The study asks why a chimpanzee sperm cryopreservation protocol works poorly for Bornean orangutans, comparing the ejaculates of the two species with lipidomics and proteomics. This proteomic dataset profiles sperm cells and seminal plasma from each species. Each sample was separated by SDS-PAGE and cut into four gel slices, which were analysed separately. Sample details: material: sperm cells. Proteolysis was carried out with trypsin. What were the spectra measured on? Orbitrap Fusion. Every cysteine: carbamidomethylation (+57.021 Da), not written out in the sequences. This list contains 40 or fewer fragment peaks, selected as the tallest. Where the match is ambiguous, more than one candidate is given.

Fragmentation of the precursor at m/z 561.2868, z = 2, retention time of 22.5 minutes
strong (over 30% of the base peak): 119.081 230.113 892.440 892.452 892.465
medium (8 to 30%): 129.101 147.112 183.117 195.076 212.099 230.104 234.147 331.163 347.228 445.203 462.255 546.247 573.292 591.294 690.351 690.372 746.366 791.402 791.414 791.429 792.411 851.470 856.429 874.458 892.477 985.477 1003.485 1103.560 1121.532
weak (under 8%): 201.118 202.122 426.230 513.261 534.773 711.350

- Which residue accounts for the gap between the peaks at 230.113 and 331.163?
  The residue matching the gap of 101.050 is threonine (T), residue mass 101.048.

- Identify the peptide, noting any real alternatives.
  1. TQTTVEDLSK, probability 99%

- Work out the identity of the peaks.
  y8 892.465, b2 230.113, y5 591.294, y8-H2O 874.458, y6 690.372, y9-NH3 1003.485, y7 791.414, y3 347.228, y2 234.147, y4 462.255, y5-H2O 573.292, b3 331.163, b2-H2O 212.099, y1 147.112, y1-H2O 129.101, b5-H2O 513.261, a2 202.122

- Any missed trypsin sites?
  None.